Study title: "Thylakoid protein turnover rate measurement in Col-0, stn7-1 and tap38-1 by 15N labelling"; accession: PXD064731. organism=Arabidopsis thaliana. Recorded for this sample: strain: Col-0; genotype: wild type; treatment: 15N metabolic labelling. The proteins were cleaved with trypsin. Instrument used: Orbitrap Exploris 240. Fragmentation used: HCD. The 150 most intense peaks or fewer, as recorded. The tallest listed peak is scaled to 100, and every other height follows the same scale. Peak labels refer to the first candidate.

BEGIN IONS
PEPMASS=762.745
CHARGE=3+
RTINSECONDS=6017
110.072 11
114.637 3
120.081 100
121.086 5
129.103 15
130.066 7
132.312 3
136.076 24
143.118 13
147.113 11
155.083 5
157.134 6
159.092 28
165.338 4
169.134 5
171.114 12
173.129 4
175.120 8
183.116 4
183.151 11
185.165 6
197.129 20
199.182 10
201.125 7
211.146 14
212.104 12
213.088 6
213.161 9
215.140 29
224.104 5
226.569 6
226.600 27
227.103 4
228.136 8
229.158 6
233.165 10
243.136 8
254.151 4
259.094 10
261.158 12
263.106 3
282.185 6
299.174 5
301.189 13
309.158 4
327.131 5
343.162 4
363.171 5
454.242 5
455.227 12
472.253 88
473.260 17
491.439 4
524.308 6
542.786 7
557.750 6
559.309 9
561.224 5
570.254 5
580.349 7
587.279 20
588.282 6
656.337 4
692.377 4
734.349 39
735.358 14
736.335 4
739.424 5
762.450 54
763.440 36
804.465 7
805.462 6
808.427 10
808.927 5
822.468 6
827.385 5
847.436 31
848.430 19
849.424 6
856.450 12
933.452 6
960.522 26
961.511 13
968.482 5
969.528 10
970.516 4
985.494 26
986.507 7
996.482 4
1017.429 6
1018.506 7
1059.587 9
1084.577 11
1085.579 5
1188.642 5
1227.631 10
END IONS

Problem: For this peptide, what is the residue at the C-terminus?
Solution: It is lysine (K).

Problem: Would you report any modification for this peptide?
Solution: Nope.

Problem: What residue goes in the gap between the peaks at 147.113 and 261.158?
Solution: They sit 114.045 apart, and that matches asparagine (N) (residue mass 114.043).

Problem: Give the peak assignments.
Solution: immonium F at 120.08; y_4+ at 472.25; y_6+ at 734.35; y_7+ at 847.44; a_2+ at 215.14; y_8+ at 960.52; y_5+ at 587.28; y_4+ isotope at 473.26; y_1-H2O+ at 129.10; y_6+ isotope at 735.36; internal LP at 211.15; y_2+ at 261.16; internal PN at 212.10; y_4-NH3+ at 455.23; y_1+ at 147.11; internal LP-CO at 183.15; internal EE at 259.09; b_9+ at 969.53; b_11+ at 1227.63; internal VL at 213.16; y_9+ at 1059.59; b_2+ at 243.14; internal LN at 228.14; b_8-H2O+ at 804.47; internal PLALNA at 580.35; internal PLA at 282.19; internal DP at 213.09; b_5+ at 524.31; internal VL-CO at 185.17; b_8+ at 822.47; b_8-H2O+ isotope at 805.46; y_5+ isotope at 588.28; internal ALN at 299.17; y_10+ at 1188.64; y_4-H2O+ at 454.24; immonium F isotope at 121.09; y_5-NH3+ at 570.25; internal DPN at 327.13; internal FD at 263.11

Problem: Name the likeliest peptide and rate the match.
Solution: ELPLALNAFEEVLLFDPNNK
Posterior probability: 0.99